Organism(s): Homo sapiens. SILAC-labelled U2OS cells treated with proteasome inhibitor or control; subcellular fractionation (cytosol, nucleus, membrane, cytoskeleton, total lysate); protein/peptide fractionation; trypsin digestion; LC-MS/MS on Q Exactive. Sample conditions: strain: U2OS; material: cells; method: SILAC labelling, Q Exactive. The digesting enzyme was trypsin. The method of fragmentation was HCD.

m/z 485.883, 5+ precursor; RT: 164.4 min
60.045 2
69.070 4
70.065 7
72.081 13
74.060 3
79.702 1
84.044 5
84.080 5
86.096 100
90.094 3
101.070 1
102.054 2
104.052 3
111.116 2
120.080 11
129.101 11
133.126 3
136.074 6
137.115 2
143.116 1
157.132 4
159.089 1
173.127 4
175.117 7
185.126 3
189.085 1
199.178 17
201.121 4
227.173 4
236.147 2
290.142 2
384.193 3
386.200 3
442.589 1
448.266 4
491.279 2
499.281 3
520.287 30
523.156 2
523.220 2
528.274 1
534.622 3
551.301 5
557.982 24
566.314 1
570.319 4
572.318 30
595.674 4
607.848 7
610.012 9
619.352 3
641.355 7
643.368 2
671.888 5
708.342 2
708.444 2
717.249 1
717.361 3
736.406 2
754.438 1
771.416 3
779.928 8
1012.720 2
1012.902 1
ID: DAKAIAALISEKLETLRNQGKR
Posterior probability: 99%
PTMs: none
Molecular formula: C104H185N33O33
Theoretical neutral mass: 2424.3813 Da
Bond coverage: 11 of 21
Protein match: DnaJ homolog subfamily C member 10 (DNAJC10, Q8IXB1)
Position in protein: 767-788
Marked peaks:
60.045 2 imm(S)
69.070 4 n/a
70.065 7 n/a
72.081 13 n/a
74.060 3 imm(T)
79.702 1 n/a
84.044 5 imm(E-H2O)
84.080 5 imm(K-NH3)
86.096 100 imm(L/I)
90.094 3 n/a
101.070 1 imm(Q)
102.054 2 imm(E)
104.052 3 n/a
111.116 2 n/a
120.080 11 n/a
129.101 11 n/a
133.126 3 n/a
136.074 6 n/a
137.115 2 n/a
143.116 1 n/a
157.132 4 int. AI-CO
159.089 1 n/a
173.127 4 int. IS-CO
175.117 7 y1+
185.126 3 int. AI
189.085 1 n/a
199.178 17 int. LI-CO
201.121 4 int. IS
227.173 4 int. LI
236.147 2 n/a
290.142 2 n/a
384.193 3 n/a
386.200 3 b4+
442.589 1 n/a
448.266 4 y11+++
491.279 2 y12+++
499.281 3 b5+
520.287 30 y13+++
523.156 2 n/a
523.220 2 n/a
528.274 1 n/a
534.622 3 n/a
551.301 5 y9++
557.982 24 y14+++
566.314 1 n/a
570.319 4 b6+
572.318 30 n/a
595.674 4 y15+++
607.848 7 y10++
610.012 9 n/a
619.352 3 y16+++
641.355 7 b7+
643.368 2 n/a
671.888 5 y11++
708.342 2 n/a
708.444 2 n/a
717.249 1 n/a
717.361 3 n/a
736.406 2 y12++
754.438 1 b8+
771.416 3 y13-NH3++
779.928 8 y13++
1012.720 2 n/a
1012.902 1 n/a